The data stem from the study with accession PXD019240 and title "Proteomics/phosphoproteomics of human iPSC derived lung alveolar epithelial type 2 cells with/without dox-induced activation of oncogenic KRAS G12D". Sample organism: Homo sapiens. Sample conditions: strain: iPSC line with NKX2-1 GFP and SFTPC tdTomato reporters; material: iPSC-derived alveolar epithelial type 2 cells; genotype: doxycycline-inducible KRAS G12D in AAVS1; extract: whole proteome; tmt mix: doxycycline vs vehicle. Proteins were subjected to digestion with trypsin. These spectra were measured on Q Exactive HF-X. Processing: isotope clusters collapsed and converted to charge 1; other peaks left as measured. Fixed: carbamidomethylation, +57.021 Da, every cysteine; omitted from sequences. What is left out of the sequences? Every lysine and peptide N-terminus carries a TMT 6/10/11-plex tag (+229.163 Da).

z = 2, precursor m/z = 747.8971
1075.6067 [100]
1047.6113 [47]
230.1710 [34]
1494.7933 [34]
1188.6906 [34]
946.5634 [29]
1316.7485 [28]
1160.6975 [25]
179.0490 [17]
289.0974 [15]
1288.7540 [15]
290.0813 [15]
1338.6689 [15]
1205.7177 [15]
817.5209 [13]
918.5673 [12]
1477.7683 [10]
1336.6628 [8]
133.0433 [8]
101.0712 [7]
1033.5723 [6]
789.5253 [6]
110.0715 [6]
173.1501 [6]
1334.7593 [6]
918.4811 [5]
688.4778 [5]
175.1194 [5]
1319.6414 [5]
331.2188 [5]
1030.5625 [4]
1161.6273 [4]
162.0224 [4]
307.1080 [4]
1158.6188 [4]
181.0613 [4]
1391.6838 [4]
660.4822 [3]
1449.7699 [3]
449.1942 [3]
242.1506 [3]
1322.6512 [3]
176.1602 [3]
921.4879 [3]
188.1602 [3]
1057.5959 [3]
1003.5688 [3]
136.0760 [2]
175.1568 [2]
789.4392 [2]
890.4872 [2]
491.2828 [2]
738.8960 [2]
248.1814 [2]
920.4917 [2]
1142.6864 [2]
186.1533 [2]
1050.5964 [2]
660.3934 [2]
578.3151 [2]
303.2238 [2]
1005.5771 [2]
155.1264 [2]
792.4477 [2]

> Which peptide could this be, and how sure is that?
#1 TKEEELQC, probability 0.99

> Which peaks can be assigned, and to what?
1075.6067 b5, 1047.6113 a5, 230.1710 whole tag, 1494.7933 precursor, 1188.6906 b6, 946.5634 b4, 1316.7485 b7, 1160.6975 a6, 179.0490 y1, 289.0974 y2-H2O, 1288.7540 a7, 290.0813 y2-NH3, 817.5209 b3, 918.5673 a4, 133.0433 imm(C(cam)), 101.0712 imm(Q), 789.5253 a3, 688.4778 b2, 331.2188 b1, 307.1080 y2, 660.4822 a2, 242.1506 internal LQ, 1057.5959 b5-H2O, 738.8960 precursor-H2O++, 303.2238 a1

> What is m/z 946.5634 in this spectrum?
m/z 946.5634: b4, the first 4 residues (TKEE), charge 1+.

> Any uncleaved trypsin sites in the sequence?
The number of missed sites is 1: after K2.

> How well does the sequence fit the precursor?
Compared with the calculated m/z (747.8973), the error amounts to -0.3 ppm.

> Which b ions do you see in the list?
b1, b2, b3, b4, b5, b6 and b7.